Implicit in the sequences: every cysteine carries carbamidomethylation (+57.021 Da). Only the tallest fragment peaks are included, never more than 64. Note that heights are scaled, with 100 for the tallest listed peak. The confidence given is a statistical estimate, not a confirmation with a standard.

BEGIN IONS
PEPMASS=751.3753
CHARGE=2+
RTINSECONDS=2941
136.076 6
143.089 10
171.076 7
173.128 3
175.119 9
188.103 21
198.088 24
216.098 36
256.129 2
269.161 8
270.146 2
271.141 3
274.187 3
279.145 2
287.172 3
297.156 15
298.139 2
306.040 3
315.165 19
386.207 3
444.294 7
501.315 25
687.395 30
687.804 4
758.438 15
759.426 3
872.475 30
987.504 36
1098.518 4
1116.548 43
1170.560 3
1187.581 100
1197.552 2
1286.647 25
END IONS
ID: NTVAEDNAWGGIVR
Confidence in the match: 99%
PTMs: none
Precursor error: +2.6 ppm
Intensity explained: 88%
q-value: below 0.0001
Protein match: Porin Omp2b (omp2b, Q44619)
Precursor neutral mass: 1500.736 Da
Residues whose order the peaks leave open: N1-T2, G11-I12
Assignments: 175.119 is y1 | 188.103 is a2 | 198.088 is b2-18 | 216.098 is b2 | 274.187 is y2 | 287.172 is a3 | 297.156 is b3-18 | 298.139 is b3-17 | 315.165 is b3 | 386.207 is b4 | 444.294 is y4 | 501.315 is y5 | 687.395 is y6 | 758.438 is y7 | 872.475 is y8 | 987.504 is y9 | 1116.548 is y10 | 1170.560 is y11-17 | 1187.581 is y11 | 1286.647 is y12

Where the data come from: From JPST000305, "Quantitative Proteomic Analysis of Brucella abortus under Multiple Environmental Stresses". Sample species: Brucella abortus. Experimental condition: strain: 104-M; material: cells. Enzyme: trypsin. Acquisition was done on Q Exactive.